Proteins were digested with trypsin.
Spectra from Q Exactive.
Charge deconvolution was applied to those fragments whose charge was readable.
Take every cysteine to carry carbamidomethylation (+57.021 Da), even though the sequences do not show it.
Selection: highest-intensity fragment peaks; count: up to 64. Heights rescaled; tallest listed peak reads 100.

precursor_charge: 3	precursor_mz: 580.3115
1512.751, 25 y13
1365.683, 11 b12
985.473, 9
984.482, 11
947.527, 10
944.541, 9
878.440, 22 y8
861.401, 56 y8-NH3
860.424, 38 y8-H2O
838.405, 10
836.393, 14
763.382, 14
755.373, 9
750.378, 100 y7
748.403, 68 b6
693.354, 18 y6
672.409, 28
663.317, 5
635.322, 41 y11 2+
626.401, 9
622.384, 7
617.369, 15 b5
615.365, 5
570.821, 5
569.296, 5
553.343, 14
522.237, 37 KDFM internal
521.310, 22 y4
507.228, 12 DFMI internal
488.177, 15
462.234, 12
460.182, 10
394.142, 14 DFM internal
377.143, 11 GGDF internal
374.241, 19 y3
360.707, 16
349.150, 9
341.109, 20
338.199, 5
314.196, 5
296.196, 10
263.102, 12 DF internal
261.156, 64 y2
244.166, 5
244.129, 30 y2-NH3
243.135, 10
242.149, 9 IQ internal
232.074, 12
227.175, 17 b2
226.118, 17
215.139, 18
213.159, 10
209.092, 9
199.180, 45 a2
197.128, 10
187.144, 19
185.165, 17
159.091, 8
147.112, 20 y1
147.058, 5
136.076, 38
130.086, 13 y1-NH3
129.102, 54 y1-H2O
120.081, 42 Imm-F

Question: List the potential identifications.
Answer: IIKDFMIQGGDFINK
Est. probability: 99%